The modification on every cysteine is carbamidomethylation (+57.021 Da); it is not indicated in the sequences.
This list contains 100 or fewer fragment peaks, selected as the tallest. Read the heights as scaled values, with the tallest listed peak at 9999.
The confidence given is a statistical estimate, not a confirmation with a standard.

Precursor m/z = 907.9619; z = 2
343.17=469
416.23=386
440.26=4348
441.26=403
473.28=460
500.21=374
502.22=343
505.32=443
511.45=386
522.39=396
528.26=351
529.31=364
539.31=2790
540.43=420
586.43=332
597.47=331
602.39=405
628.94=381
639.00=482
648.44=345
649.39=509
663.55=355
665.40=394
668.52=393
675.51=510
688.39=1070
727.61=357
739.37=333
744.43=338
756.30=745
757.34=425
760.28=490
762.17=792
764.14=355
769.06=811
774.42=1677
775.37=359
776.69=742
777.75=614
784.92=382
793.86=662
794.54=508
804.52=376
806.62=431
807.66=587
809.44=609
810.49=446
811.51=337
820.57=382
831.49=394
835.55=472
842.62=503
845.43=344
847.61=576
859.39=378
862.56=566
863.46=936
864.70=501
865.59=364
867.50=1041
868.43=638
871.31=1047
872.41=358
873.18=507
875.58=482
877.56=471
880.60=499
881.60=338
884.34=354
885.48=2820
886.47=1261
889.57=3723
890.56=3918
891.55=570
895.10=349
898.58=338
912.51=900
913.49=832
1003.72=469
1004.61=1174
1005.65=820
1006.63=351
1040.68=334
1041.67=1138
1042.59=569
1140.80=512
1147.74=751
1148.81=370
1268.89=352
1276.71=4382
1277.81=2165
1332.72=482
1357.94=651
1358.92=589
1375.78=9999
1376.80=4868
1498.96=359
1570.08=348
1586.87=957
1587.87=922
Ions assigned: 343.17 = y(3)+, 440.26 = y(4)+, 539.31 = y(5)+, 668.52 = y(6)+, 912.51 = y(8)+, 1041.67 = y(9)+, 1140.80 = y(10)+, 1268.89 = y(11)+, 1498.96 = y(13)+, 675.51 = b(6)+, 774.42 = b(7)+, 1147.74 = b(10)+, 1276.71 = b(11)+, 1375.78 = b(12)+, 688.39 = b(12)++, 1586.87 = b(14)+, 522.39 = y(5)-NH3+, 529.31 = b(5)-H2O+, 885.48 = b(8)-H2O+, 441.26 = y(4)+ isotope, 540.43 = y(5)+ isotope, 775.37 = b(7)+ isotope, 1042.59 = y(9)+ isotope, 1148.81 = b(10)+ isotope, 1277.81 = b(11)+ isotope, 1376.80 = b(12)+ isotope, 1587.87 = b(14)+ isotope
Peptide call: SQTETKVEPFEVPNPL
Posterior probability: 0.99
Molecular formula: C81H127N19O28; Calculated monoisotopic mass: 1813.9098 Da; Backbone bonds with an ion: 10 of 15; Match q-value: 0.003; Protein match: Integrin alpha-M (ITGAM, P11215); Protein positions: 1091-1106; Species: Homo sapiens; Cleavage: one end was not made by the enzyme; Order not fixed by the main ion series: S1-T3, E4-T5, P9-F10, P15-L16

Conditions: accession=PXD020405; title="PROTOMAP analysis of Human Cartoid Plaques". Sample source (organism): Homo sapiens. Sample conditions: material: carotid atherosclerotic plaque tissue; clinical group: carotid atherosclerosis; method: SDS-PAGE in-gel tryptic digest, label-free LC-MS/MS; fraction: gel band 3. Digestion was done with trypsin. For these spectra the fragmentation method was CID. Low-resolution MS/MS; allow 0.5 m/z on fragment masses.